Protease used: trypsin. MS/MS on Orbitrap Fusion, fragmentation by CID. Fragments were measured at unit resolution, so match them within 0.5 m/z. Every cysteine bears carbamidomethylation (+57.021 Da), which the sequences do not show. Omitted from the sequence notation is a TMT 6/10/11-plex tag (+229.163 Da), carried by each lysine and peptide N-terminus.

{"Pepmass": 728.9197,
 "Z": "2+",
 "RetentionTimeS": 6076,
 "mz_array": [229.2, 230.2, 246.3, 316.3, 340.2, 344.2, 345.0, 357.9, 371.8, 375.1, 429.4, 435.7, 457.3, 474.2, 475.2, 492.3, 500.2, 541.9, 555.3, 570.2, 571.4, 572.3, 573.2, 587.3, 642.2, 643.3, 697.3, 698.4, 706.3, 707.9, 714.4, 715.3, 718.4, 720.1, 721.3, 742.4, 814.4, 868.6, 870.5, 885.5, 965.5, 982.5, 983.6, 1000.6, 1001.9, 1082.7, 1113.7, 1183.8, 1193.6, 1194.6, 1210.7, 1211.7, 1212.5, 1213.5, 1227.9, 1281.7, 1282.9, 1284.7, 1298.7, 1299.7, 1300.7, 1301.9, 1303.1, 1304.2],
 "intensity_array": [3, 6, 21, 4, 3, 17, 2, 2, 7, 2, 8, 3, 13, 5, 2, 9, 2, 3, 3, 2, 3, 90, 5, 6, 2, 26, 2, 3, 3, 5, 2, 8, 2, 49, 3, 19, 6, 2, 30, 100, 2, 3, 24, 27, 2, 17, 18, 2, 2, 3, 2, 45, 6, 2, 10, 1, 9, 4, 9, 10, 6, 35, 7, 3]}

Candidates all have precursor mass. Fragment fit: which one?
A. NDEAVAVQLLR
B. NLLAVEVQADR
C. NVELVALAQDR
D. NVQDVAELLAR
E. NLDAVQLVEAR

Which one? E, NLDAVQLVEAR.

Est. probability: 99%
Identified fragments:
229.2 → y2-NH3
246.3 → y2
316.3 → a1
344.2 → b1
375.1 → y3
429.4 → a2
457.3 → b2 or y4-NH3
474.2 → y4
475.2 → y4+i
555.3 → b3-NH3
572.3 → b3
573.2 → b3+i
587.3 → y5
643.3 → b4
698.4 → y6-NH3
714.4 → a5
715.3 → y6
720.1 → prec-H2O²⁺
742.4 → b5
814.4 → y7
870.5 → b6
885.5 → y8
982.5 → y9-H2O
983.6 → b7
1000.6 → y9
1082.7 → b8
1113.7 → y10
1193.6 → b9-H2O
1194.6 → b9-NH3
1211.7 → b9
1282.9 → b10